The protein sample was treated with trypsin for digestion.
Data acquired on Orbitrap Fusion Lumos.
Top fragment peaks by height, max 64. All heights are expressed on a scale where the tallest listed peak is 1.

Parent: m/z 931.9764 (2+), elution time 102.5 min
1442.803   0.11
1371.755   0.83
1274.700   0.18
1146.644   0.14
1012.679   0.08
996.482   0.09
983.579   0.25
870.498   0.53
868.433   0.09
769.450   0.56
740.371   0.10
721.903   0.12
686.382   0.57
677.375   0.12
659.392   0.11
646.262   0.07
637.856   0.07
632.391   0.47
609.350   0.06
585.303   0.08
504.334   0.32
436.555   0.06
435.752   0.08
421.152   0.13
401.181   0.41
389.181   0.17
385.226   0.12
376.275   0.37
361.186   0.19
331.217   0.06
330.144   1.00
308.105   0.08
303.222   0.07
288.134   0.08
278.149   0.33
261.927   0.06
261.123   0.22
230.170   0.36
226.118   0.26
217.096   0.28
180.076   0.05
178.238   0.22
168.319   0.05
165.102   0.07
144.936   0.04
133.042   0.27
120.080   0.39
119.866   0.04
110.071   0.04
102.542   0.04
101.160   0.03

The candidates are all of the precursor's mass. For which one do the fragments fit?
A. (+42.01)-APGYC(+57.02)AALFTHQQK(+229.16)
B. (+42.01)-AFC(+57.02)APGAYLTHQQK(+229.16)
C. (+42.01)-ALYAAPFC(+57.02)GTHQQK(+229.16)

B fits best.

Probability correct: 99%
Peak annotations:
110.071: imm. H
120.080: imm. F
133.042: imm. C(cam)
226.118: internal APG
230.170: cleaved tag
261.123: b2+
308.105: internal FC(+57.02)
376.275: y1+
389.181: internal PGAY
421.152: b3+
504.334: y2+
609.350: y8++
632.391: y3+
637.856: y9++
646.262: b6+
677.375: y10-H2O++
686.382: y10++
721.903: y11++
769.450: y4+
870.498: y5+
983.579: y6+
1146.644: y7+
1274.700: y9+
1371.755: y10+
1442.803: y11+